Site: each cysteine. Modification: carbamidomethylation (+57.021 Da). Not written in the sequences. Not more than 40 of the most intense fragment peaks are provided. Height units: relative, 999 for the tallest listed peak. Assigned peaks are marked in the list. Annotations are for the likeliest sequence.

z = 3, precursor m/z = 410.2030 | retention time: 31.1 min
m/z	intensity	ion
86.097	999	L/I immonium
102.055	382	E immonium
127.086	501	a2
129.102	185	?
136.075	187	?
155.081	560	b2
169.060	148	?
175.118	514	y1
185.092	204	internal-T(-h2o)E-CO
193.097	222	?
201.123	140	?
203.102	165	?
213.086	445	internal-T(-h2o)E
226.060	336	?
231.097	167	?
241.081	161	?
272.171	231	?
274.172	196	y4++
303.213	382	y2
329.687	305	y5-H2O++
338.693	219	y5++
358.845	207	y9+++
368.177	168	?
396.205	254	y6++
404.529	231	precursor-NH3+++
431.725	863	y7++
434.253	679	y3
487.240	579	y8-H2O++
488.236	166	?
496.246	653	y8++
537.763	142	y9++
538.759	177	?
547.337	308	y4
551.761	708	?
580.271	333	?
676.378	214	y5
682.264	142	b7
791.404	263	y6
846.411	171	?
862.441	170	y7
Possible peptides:
- GPT(-h2o)EADELMKR: low
- GPTE(-h2o)ADELMKR: low
Positional isomers that this scan does not fully resolve.
Species: Homo sapiens

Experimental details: Sample origin: Homo sapiens. Experimental condition: strain: HEK293T; material: immunoprecipitated Flag-tagged G6PD (gel band); extract: anti-Flag immunoprecipitation, in-gel tryptic digest. Protease for the digest: trypsin. Instrument used: Q Exactive. Fragmentation used: HCD.